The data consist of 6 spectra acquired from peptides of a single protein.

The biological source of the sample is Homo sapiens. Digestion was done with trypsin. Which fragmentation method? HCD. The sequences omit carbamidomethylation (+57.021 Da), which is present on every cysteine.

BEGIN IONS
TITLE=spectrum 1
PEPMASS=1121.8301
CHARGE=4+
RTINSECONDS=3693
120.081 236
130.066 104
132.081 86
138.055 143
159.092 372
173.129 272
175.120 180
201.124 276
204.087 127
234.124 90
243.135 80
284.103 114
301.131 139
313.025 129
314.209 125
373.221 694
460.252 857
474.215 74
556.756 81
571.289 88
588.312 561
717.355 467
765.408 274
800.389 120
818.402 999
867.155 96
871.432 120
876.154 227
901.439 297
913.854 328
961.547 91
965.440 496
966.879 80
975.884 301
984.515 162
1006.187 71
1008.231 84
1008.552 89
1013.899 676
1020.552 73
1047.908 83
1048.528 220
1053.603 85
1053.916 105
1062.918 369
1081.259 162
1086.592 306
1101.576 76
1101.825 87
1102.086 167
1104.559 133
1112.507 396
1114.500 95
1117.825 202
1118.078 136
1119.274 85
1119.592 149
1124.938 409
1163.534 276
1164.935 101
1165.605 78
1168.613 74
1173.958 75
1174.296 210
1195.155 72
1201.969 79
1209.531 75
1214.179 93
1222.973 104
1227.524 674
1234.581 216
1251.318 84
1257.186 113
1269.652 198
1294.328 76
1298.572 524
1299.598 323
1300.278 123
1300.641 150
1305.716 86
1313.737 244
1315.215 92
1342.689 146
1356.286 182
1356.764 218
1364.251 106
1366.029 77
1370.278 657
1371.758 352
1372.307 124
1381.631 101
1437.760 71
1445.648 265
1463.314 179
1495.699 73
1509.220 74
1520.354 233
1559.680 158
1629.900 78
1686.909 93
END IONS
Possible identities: {"SLLEQYHLGLDQKRRKYVVGELIWNFADFM[+15.9949]TEQSPTR": 0.99}
Matched peaks: y1 (175.120), y3 (373.221), y4 (460.252), y5 (588.312), y6 (717.355), y7 (818.402), y8 (965.440), y9 (1112.507), y9²⁺ (556.756), y10 (1227.524), y11 (1298.572), y12 (1445.648), y13 (1559.680), b2 (201.124), b3 (314.209), b7 (871.432), b8 (984.515), b11 (1269.652), b21²⁺ (1257.186), b22²⁺ (1313.737), b22³⁺ (876.154), b23²⁺ (1370.278), b23³⁺ (913.854), b24²⁺ (1463.314), b24³⁺ (975.884), b25²⁺ (1520.354), b25³⁺ (1013.899), b26³⁺ (1062.918), b27³⁺ (1086.592), b28²⁺ (1686.909), b28³⁺ (1124.938), b29³⁺ (1173.958), b30³⁺ (1222.973), y5-NH3 (571.289), y7-H2O (800.389), y8-CH4SO (901.439), y8-H2O²⁺ (474.215), y10-CH4SO (1163.534), y10-H2O (1209.531), y11-CH4SO (1234.581), a2 (173.129), internal LE (243.135), internal YH (301.131), imm. F (120.081), imm. W (159.092), b29³⁺ M+1 (1174.296)

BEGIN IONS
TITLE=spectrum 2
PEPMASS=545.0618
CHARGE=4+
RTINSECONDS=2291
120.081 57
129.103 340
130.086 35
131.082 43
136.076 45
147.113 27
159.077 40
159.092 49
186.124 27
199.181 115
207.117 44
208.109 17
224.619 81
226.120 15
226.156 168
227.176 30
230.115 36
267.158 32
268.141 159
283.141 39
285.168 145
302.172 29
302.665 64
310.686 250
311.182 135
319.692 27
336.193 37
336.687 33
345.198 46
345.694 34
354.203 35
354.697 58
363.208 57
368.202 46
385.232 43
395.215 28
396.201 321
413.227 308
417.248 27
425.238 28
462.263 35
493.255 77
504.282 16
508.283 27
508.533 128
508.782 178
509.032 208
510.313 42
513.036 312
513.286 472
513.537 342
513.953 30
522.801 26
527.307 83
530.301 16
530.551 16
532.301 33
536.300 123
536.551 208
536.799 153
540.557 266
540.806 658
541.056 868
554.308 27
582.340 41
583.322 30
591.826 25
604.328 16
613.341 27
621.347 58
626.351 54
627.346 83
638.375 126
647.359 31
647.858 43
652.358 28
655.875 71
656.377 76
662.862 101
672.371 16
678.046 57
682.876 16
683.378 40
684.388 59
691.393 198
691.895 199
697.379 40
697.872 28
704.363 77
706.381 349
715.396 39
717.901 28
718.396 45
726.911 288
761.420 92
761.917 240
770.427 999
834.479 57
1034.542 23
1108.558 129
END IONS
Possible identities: {"QRQPKSAAFLLRERYWK": 0.99}
Matched peaks: y1 (147.113), y4 (652.358), y8²⁺ (582.340), y9²⁺ (655.875), y10²⁺ (691.393), y11²⁺ (726.911), y12²⁺ (770.427), y12³⁺ (513.953), y13²⁺ (834.479), b2 (285.168), b3 (413.227), b3²⁺ (207.117), b5 (638.375), b5²⁺ (319.692), b6²⁺ (363.208), y1-H2O (129.103), y1-NH3 (130.086), y9-NH3²⁺ (647.359), y10-NH3²⁺ (682.876), y11-H2O²⁺ (717.901), y11-NH3²⁺ (718.396), y12-H2O²⁺ (761.420), y12-NH3²⁺ (761.917), b2-H2O (267.158), b2-NH3 (268.141), b3-H2O (395.215), b3-NH3 (396.201), b4-NH3 (493.255), b5-NH3 (621.347), b5-H2O²⁺ (310.686), b5-NH3²⁺ (311.182), b6-H2O²⁺ (354.203), b6-NH3²⁺ (354.697), b8-H2O²⁺ (425.238), a3 (385.232), parent-H2O⁴⁺ (540.557), parent-NH3⁴⁺ (540.806), internal SA-CO (131.082), internal SA (159.077), internal LL-CO (199.181), internal QP (226.120), internal PK (226.156), internal LL (227.176), internal SAA (230.115), internal RQPK (510.313), imm. F (120.081), imm. Y (136.076), imm. W (159.092), parent-NH3⁴⁺ M+1 (541.056), y9-NH3²⁺ M+1 (647.858), y9²⁺ M+1 (656.377), y10²⁺ M+1 (691.895)

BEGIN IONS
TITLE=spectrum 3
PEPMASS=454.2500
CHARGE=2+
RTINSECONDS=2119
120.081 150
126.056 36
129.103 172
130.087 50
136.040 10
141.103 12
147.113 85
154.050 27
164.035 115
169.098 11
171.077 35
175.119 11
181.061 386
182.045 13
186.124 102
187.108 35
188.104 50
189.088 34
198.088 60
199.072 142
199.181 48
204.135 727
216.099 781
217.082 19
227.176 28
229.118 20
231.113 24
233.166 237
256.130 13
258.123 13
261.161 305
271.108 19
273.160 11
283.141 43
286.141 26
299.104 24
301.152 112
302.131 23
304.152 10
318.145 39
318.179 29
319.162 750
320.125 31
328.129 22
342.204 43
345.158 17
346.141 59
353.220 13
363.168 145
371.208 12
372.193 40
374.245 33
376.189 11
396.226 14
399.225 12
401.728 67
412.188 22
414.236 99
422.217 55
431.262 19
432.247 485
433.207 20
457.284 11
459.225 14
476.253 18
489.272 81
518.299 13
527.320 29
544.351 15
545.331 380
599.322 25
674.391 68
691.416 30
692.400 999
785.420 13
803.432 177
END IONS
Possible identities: {"SQFLIN[+0.9840]GK": 0.99}
Matched peaks: y1 (147.113), y2 (204.135), y3 (319.162), y4 (432.247), y5 (545.331), y6 (692.400), b2 (216.099), b3 (363.168), b4 (476.253), y1-H2O (129.103), y1-NH3 (130.087), y2-H2O (186.124), y2-NH3 (187.108), y3-H2O (301.152), y4-H2O (414.236), y7-NH3 (803.432), b2-H2O (198.088), b2-NH3 (199.072), b3-H2O (345.158), b3-NH3 (346.141), b4-NH3 (459.225), a2 (188.104), internal LI-CO (199.181), internal LI (227.176), internal IN[+0.9840] (229.118), internal FL-CO (233.166), internal FL (261.161), internal IN[+0.9840]G (286.141), internal LIN[+0.9840] (342.204), internal FLI (374.245), internal LIN[+0.9840]G (399.225), internal FLIN[+0.9840] (489.272), imm. F (120.081)

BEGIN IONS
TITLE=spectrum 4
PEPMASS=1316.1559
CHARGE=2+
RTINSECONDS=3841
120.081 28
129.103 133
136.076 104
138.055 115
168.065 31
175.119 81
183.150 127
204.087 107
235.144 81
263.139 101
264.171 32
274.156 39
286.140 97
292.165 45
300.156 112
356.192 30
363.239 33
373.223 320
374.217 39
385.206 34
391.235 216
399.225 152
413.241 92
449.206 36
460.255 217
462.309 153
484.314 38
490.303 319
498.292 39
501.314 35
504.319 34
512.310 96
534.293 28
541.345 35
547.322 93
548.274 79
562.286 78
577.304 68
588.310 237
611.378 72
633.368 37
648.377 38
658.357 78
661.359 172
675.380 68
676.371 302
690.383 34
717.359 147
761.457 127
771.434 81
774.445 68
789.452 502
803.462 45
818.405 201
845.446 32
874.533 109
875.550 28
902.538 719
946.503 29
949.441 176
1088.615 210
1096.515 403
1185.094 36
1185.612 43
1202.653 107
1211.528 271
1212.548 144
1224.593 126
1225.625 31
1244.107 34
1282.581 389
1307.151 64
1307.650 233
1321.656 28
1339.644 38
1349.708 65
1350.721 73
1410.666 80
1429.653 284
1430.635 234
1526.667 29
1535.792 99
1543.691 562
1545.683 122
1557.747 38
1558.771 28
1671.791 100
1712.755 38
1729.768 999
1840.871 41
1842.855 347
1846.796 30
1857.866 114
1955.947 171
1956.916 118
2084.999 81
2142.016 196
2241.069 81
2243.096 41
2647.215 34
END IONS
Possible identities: {"KYVVGELIWNFADFMTEQSPTR": 0.99}
Matched peaks: y1 (175.119), y3 (373.223), y4 (460.255), y5 (588.310), y6 (717.359), y7 (818.405), y8 (949.441), y9 (1096.515), y10 (1211.528), y11 (1282.581), y12 (1429.653), y13 (1543.691), y14 (1729.768), y15 (1842.855), y16 (1955.947), y17 (2084.999), y18 (2142.016), y19 (2241.069), b2 (292.165), b3 (391.235), b4 (490.303), b5 (547.322), b6 (676.371), b7 (789.452), b8 (902.538), b9 (1088.615), b10 (1202.653), b11 (1349.708), b13 (1535.792), y3-NH3 (356.192), y13-NH3 (1526.667), y14-NH3 (1712.755), b2-H2O (274.156), b6-H2O (658.357), b7-H2O (771.434), b10-NH3 (1185.612), a2 (264.171), a3 (363.239), a4 (462.309), a6 (648.377), a7 (761.457), parent-H2O²⁺ (1307.151), parent-NH3²⁺ (1307.650), internal YV-CO (235.144), internal YV (263.139), internal VGE (286.140), internal GEL (300.156), internal VVGE (385.206), internal VGEL (399.225), internal GELI (413.241), imm. F (120.081), imm. Y (136.076), b11 M+1 (1350.721)

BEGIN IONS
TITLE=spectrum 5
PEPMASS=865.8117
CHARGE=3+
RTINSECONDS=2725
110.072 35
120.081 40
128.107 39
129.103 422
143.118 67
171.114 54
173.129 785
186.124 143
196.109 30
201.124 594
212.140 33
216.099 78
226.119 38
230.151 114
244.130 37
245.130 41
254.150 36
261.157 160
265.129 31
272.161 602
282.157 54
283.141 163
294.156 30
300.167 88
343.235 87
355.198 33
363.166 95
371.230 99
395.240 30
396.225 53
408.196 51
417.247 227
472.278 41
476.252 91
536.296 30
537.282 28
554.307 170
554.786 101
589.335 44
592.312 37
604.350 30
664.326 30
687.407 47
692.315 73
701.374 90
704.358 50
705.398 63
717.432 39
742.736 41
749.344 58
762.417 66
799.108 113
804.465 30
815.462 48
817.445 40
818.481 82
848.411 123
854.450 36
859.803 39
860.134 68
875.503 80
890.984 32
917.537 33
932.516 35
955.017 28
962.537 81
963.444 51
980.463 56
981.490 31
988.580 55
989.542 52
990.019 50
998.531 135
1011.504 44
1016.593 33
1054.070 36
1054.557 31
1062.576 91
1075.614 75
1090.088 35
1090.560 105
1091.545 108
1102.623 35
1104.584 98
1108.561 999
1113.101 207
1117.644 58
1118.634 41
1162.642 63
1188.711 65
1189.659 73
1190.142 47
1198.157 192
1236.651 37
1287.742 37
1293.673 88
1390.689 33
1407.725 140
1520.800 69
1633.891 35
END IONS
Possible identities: {"TVAVTKSQFLINGKPFYFHGVNK": 0.99}
Matched peaks: y2 (261.157), y4 (417.247), y5 (554.307), y6 (701.374), y8 (1011.504), y9 (1108.561), y9²⁺ (554.786), y10 (1236.651), y11 (1293.673), y12 (1407.725), y12²⁺ (704.358), y13 (1520.800), y14 (1633.891), y14²⁺ (817.445), y15²⁺ (890.984), y16²⁺ (955.017), y17²⁺ (998.531), y18²⁺ (1062.576), y19²⁺ (1113.101), y20²⁺ (1162.642), y21²⁺ (1198.157), y21³⁺ (799.108), b2 (201.124), b3 (272.161), b4 (371.230), b5 (472.278), b7 (687.407), b8 (815.462), b9 (962.537), b10 (1075.614), b11 (1188.711), b19²⁺ (1090.088), y1-H2O (129.103), y2-NH3 (244.130), y5-NH3 (537.282), y9-NH3 (1091.545), y12-NH3 (1390.689), y17-NH3²⁺ (990.019), y18-NH3²⁺ (1054.070), y19-NH3²⁺ (1104.584), b3-H2O (254.150), a2 (173.129), a4 (343.235), parent-H2O³⁺ (859.803), parent-NH3³⁺ (860.134), internal VA-CO (143.118), internal VA (171.114), internal GK (186.124), internal TK-H2O (212.140), internal SQ (216.099), internal TK (230.151), internal PF (245.130), internal HGV (294.156), internal NGK (300.167), internal SQF (363.166), internal PFY (408.196), internal SQFL (476.252), internal PFYFHG (749.344), imm. H (110.072), imm. F (120.081)

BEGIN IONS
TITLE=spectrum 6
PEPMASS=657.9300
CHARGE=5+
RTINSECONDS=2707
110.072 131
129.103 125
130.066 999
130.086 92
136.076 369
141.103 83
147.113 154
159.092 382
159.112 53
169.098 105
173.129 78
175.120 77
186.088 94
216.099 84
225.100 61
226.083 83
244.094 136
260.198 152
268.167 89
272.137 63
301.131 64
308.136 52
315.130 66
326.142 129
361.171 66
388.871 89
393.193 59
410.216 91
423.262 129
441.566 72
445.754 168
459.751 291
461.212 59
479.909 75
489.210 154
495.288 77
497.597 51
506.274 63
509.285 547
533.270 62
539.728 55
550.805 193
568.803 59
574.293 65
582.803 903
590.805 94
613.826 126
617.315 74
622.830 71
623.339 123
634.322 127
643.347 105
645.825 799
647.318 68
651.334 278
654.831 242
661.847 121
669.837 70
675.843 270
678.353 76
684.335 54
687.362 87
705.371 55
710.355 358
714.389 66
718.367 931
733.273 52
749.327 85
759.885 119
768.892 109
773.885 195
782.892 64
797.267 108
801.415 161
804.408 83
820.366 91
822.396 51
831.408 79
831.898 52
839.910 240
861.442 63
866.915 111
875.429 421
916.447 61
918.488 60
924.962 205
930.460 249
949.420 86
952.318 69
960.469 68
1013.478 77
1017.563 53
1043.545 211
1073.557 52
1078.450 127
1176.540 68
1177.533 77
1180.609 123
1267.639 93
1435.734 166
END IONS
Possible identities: {"RDKNHPAVVM[+15.9949]WSVANEPASHLESAGYYLK": 0.99}
Matched peaks: y1 (147.113), y2 (260.198), y3 (423.262), y5 (643.347), y6 (714.389), y7 (801.415), y8 (930.460), y9 (1043.545), y10 (1180.609), y10²⁺ (590.805), y11 (1267.639), y11²⁺ (634.322), y12²⁺ (669.837), y13 (1435.734), y13²⁺ (718.367), y14²⁺ (782.892), y15²⁺ (839.910), y16²⁺ (875.429), y17²⁺ (924.962), b2 (272.137), b5 (651.334), b7²⁺ (410.216), b8 (918.488), b8²⁺ (459.751), b9 (1017.563), b9²⁺ (509.285), b10²⁺ (582.803), b10³⁺ (388.871), b11²⁺ (675.843), b12³⁺ (479.909), b13²⁺ (768.892), b14²⁺ (804.408), b15²⁺ (861.442), y1-H2O (129.103), y1-NH3 (130.086), y14-H2O²⁺ (773.885), y16-NH3²⁺ (866.915), y17-NH3²⁺ (916.447), b10-NH3²⁺ (574.293), b12-H2O²⁺ (710.355), b13-H2O²⁺ (759.885), a5 (623.339), internal PA-CO (141.103), internal PA (169.098), internal AN (186.088), internal SAG (216.099), internal SH (225.100), internal NE-H2O (226.083), internal NE (244.094), internal PAV (268.167), internal ANE (315.130), internal PASH (393.193), internal PASHL (506.274), imm. H (110.072), imm. Y (136.076), imm. W (159.092)

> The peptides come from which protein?
Beta-glucuronidase (GUSB, P08236).

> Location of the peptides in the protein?
TVAVTKSQFLINGKPFYFHGVNK (328-350), SQFLINGK (334-341), RDKNHPAVVMWSVANEPASHLESAGYYLK (436-464), SLLEQYHLGLDQKRRKYVVGELIWNFADFMTEQSPTR (564-600), KYVVGELIWNFADFMTEQSPTR (579-600), QRQPKSAAFLLRERYWK (612-628).

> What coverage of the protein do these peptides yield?
106/651 residues (16%).